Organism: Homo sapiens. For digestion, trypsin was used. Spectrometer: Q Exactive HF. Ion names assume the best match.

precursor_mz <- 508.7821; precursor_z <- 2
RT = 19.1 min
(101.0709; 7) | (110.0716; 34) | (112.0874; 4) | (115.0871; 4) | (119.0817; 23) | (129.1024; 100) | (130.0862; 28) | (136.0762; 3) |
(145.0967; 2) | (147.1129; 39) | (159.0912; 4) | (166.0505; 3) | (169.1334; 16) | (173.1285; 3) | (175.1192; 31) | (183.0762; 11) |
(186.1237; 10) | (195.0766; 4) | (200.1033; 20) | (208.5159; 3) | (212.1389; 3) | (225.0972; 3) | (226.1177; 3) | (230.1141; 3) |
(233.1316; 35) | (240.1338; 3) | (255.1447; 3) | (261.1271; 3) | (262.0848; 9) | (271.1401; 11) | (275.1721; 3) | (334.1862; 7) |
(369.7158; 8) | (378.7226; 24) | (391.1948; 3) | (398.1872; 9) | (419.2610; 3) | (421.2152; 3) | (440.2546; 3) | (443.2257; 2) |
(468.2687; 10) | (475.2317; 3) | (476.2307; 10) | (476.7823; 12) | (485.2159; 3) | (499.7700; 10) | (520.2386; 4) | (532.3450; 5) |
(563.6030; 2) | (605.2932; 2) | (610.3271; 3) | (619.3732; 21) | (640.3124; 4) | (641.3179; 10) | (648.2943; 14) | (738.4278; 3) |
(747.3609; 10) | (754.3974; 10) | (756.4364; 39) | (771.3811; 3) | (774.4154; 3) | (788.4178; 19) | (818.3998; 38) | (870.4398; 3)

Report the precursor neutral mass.
The expression (m/z − 1.00728) × 2 evaluates to 1015.550 Da.

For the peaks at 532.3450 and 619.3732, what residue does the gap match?
They sit 87.0282 apart, and that matches serine (S) (residue mass 87.0320).

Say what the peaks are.
y1 (147.1129), y4 (419.2610), y5 (532.3450), y6 (619.3732), y7 (756.4364), y7^2 (378.7226), b2 (261.1271), b3 (398.1872), b4 (485.2159), b8 (870.4398), y1-H2O (129.1024), y1-NH3 (130.0862), y7-H2O (738.4278), y7-H2O^2 (369.7158), b3-CH4SO (334.1862), a2 (233.1316), precursor-CH4SO^2 (476.7823), precursor-H2O^2 (499.7700), imm H (110.0716)

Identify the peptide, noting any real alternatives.
1) M(+15.99)IHSLSGKK, 99%
Probable second peptide in the scan: AQAVQESER, charge 2, m/z 509.25; its peaks: y1 (175.1192), b2 (200.1033), b3 (271.1401), y3 (391.1948), y4 (520.2386), y5 (648.2943), y6 (747.3609), y7 (818.3998)